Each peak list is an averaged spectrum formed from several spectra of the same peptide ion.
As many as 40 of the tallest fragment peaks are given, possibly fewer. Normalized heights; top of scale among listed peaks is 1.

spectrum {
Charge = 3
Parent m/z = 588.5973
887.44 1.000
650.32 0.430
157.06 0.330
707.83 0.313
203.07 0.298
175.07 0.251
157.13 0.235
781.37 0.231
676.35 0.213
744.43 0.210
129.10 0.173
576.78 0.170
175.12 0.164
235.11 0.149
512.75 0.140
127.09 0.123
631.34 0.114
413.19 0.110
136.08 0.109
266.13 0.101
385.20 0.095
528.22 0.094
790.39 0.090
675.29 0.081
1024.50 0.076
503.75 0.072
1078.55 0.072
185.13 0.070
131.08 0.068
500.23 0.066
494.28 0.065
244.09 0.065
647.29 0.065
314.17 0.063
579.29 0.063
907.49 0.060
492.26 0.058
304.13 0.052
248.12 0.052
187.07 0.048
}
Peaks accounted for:
Y immonium: 136.08
a2: 175.07
y1: 175.12
b2: 203.07
int. GAH: 266.13
int. FGAH: 413.19
y4: 492.26
y9-H2O++: 503.75
y9++: 512.75
y11++: 576.78
y5: 579.29
y12++: 650.32
y6: 676.35
y13++: 707.83
y14++: 781.37
y7: 790.39
y8: 887.44
y9: 1024.50
Best hit: SDFDFGAHPNPSGPYR
P(correct): 0.99
Close rivals: -
PTMs: none
Elemental formula: C79H106N22O25
Calculated monoisotopic mass: 1762.7699 Da
Bonds covered: 11 of 15
Stretches of unproven order: S1-D2, G6-A7, G13-Y15

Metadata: Sample source (organism): Escherichia coli. Precursors were fragmented using HCD.